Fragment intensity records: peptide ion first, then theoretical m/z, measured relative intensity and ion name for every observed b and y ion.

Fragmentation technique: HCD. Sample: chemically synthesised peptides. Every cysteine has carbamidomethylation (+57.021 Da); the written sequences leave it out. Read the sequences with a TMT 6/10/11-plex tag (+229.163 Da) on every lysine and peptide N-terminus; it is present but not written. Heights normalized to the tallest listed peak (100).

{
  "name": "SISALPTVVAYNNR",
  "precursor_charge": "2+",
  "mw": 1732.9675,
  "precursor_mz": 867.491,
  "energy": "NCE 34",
  "mz_values": [175.119, 289.162, 317.202, 403.205, 430.286, 517.318, 566.268, 588.355, 637.305, 701.440, 736.374, 835.442, 899.540, 936.490, 998.608, 1033.542, 1097.677, 1146.627, 1168.714, 1217.664, 1304.696, 1417.780],
  "intensity_values": [21, 4, 49, 5, 32, 35, 4, 68, 10, 91, 8, 5, 9, 5, 9, 100, 10, 15, 8, 19, 33, 13],
  "ion": ["y1", "y2", "b1", "y3", "b2", "b3", "y4", "b4", "y5", "b5", "y6", "y7", "b7", "y8", "b8", "y9", "b9", "y10", "b10", "y11", "y12", "y13"]
}

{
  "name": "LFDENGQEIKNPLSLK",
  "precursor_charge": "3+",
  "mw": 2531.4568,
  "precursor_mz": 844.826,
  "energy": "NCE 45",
  "mz_values": [343.254, 376.276, 489.360, 490.323, 576.392, 605.350, 629.418, 685.960, 689.476, 734.392, 786.529, 816.953, 848.435, 873.975, 900.572, 905.457, 922.501, 1033.515, 1162.558, 1275.642],
  "intensity_values": [77, 72, 29, 27, 49, 100, 7, 2, 11, 29, 52, 6, 19, 8, 13, 18, 13, 23, 29, 8],
  "ion": ["b1", "y1", "y2", "b2", "y3", "b3", "y7^2", "y8^2", "y4", "b4", "y5", "b10^2", "b5", "b11^2", "y6", "b6", "b12^2", "b7", "b8", "b9"]
}

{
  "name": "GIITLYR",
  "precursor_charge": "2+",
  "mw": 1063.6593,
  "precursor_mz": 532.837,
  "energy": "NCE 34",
  "mz_values": [175.119, 287.192, 338.182, 400.276, 451.266, 513.360, 552.314, 614.407, 665.398, 727.492, 778.482, 890.555],
  "intensity_values": [100, 10, 6, 21, 3, 27, 9, 62, 12, 73, 7, 25],
  "ion": ["y1", "b1", "y2", "b2", "y3", "b3", "y4", "b4", "y5", "b5", "y6", "b6"]
}

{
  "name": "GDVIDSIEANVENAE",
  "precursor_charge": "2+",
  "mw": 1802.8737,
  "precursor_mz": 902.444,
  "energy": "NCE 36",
  "mz_values": [148.060, 219.098, 402.219, 501.287, 614.371, 729.398, 816.430, 929.514, 1058.557, 1129.594, 1243.637],
  "intensity_values": [10, 14, 27, 38, 44, 85, 100, 40, 47, 25, 21],
  "ion": ["y1", "y2", "b2", "b3", "b4", "b5", "b6", "b7", "b8", "b9", "b10"]
}